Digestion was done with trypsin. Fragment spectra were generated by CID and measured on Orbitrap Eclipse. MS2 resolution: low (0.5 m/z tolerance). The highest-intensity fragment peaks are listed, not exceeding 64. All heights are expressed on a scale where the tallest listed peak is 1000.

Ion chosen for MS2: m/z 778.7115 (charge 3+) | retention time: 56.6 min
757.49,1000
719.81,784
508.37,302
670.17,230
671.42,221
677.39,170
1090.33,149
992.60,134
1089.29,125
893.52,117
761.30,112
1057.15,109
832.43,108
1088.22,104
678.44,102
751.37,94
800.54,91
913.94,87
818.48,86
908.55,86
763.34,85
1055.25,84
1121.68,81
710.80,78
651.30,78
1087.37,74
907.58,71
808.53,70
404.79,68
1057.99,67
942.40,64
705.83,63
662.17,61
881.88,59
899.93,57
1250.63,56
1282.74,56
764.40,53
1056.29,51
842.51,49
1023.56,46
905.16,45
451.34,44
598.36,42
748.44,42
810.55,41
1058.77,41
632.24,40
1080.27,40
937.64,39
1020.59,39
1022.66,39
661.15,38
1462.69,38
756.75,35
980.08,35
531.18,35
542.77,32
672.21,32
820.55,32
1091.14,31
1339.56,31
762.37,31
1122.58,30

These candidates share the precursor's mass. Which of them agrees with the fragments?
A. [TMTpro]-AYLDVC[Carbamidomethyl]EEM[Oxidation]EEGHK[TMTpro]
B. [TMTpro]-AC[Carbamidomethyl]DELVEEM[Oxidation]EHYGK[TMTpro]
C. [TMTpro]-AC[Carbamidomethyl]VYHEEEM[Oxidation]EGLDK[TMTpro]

It is B, [TMTpro]-AC[Carbamidomethyl]DELVEEM[Oxidation]EHYGK[TMTpro].

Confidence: very high
Assignments: y4++ at 404.79; y1 at 451.34; y2 at 508.37; y7-H2O++ at 598.36; b3 at 651.30; y3 at 671.42; b4-NH3 or b10++ at 763.34; y4 at 808.53; b11++ at 832.43; y11++ at 842.51; b5 at 893.52; y12++ at 899.93; b12++ at 913.94; y5 at 937.64; b13++ at 942.40; y13++ at 980.08; b6 at 992.60; b7 at 1121.68; b7 13C at 1122.58; b8 at 1250.63